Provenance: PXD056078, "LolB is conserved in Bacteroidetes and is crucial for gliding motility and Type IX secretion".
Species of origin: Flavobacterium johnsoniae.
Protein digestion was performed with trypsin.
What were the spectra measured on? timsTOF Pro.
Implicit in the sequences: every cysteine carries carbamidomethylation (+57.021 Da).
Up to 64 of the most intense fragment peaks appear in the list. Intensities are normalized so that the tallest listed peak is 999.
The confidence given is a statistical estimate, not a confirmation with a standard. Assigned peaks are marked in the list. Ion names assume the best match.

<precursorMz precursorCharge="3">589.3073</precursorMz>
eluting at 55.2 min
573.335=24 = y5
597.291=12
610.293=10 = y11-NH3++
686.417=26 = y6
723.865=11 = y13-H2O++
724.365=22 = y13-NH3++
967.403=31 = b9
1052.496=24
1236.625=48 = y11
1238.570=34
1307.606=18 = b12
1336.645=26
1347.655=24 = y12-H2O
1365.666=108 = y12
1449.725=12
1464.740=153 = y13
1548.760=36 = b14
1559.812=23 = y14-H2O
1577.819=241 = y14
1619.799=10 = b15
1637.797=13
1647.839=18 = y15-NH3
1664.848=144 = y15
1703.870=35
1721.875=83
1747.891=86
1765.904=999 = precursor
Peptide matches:
1. TSLVEGVENILNLQAK + a potassium ion in place of a proton (+37.956 Da) (site open): 90%
Protein: Ferritin (SAMN05444388_109126, A0A1M5S586); Residues: 9-24; Observed mass: 1764.900 Da